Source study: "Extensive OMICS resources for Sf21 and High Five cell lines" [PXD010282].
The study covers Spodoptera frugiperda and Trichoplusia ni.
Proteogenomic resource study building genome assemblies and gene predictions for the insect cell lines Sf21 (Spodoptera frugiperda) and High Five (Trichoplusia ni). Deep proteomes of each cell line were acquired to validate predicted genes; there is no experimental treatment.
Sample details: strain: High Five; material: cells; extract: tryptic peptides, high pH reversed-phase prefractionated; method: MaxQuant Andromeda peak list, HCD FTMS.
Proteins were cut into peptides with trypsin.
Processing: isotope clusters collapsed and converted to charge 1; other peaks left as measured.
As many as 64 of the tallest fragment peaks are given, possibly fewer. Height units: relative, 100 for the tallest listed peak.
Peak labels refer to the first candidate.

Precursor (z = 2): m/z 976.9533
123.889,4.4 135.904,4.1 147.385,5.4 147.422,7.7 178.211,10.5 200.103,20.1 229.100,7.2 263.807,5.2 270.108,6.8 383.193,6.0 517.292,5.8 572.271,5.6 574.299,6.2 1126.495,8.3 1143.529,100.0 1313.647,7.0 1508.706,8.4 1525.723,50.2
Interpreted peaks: y5 574.299 | y10 1143.529 | y10²⁺ 572.271 | y12 +GL 1313.647 | y14 +PD 1525.723 | b2 +AQ 200.103 | y10-NH3 1126.495 | y14-NH3 1508.706 | int(PM) 229.100 | int(PDG) 270.108 | int(PDGL) 383.193
First choice: AQPMPDGLPEDIDEGRVN
Probability correct: 90%
PTMs: none
Molecular formula: C81H129N23O31S
Calculated mass: 1951.8946 Da
Precursor error: -1.3 ppm
Matched intensity: 84%
Backbone bonds with an ion: 5 of 17
Termini: one end was not made by the enzyme
Order not fixed by the main ion series: A1-Q2, P3-M4, P5-D6, G7-L8, P9-D13, E14-N18